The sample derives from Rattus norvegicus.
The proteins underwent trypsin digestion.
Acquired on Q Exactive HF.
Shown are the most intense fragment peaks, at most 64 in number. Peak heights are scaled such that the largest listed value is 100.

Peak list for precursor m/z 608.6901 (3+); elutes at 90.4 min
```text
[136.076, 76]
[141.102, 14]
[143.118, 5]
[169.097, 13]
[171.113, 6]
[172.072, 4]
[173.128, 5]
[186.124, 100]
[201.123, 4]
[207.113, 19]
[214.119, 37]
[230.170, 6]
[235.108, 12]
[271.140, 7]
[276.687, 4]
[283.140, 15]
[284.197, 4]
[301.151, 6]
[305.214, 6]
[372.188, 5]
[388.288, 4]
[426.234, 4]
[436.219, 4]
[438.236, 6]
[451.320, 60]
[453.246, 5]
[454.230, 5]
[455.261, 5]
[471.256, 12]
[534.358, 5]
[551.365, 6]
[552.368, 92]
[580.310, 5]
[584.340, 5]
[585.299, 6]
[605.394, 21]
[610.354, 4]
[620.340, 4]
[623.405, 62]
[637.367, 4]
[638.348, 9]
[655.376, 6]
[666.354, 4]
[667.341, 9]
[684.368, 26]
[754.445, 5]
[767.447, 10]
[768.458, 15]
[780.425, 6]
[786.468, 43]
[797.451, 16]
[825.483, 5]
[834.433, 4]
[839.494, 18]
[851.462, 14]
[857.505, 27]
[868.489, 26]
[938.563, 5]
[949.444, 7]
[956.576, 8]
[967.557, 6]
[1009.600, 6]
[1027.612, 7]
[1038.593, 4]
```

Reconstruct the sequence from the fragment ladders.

The precursor sits at m/z 608.6901 with charge 3+, so the neutral mass is 1823.048 Da.

y series read C-terminus first; origin at water plus a proton (19.018):
y1 451.320: +432.302 = K(+304.21)
y2 552.368: +101.048 = T
y3 623.405: +71.037 = A
y4 786.468: +163.063 = Y
y5 857.505: +71.037 = A
y6 956.576: +99.071 = V
y7 1027.612: +71.036 = A
End of the y ladder to MH+: 796.44 = a gap (residues unknown)

Starting from a proton (1.007), the b series reads from the N-terminus:
b2 214.119: +213.112 = possibly G + R, or N + V (order not shown)
b3 301.151: +87.032 = S
b5 471.256: +170.105 = possibly A + V, or G + L/I (order not shown)
b6 585.299: +114.043 = N
b7 684.368: +99.069 = V
b8 797.451: +113.083 = L/I
b9 868.489: +71.038 = A
b10 967.557: +99.068 = V
b11 1038.593: +71.036 = A

These steps get as far as {213.112}S{170.105}NVLAVAYATK(tmtpro), leaving the gaps open. L is written for L/I.

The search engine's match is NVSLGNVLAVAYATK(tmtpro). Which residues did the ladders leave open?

213.112 = NV (calculated 213.111)
170.105 = LG (calculated 170.106)
Whole peptide: calculated 1823.048 Da, measured 1823.048.

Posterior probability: 99%
Marked peaks: 136.076 is immonium Y, 143.118 is internal-LG-CO, 171.113 is internal-LG, 172.072 is internal-GN, 173.128 is internal-SL-CO, 186.124 is a_2, 201.123 is internal-SL, 207.113 is internal-AY-CO, 214.119 is b_2, 235.108 is internal-AY, 271.140 is internal-GNV, 276.687 is y_2^2+, 283.140 is b_3-H2O, 284.197 is internal-VLA, 301.151 is b_3, 305.214 is tag ion, 372.188 is internal-SLGN, 451.320 is y_1, 453.246 is b_5-H2O, 454.230 is b_5-NH3, 471.256 is b_5, 534.358 is y_2-H2O, 552.368 is y_2, 585.299 is b_6, 605.394 is y_3-H2O, 623.405 is y_3, 666.354 is b_7-H2O, 667.341 is b_7-NH3, 684.368 is b_7, 768.458 is y_4-H2O, 780.425 is b_8-NH3, 786.468 is y_4, 797.451 is b_8, 839.494 is y_5-H2O, 851.462 is b_9-NH3, 857.505 is y_5, 868.489 is b_9, 938.563 is y_6-H2O, 956.576 is y_6, 967.557 is b_10, 1009.600 is y_7-H2O, 1027.612 is y_7, 1038.593 is b_11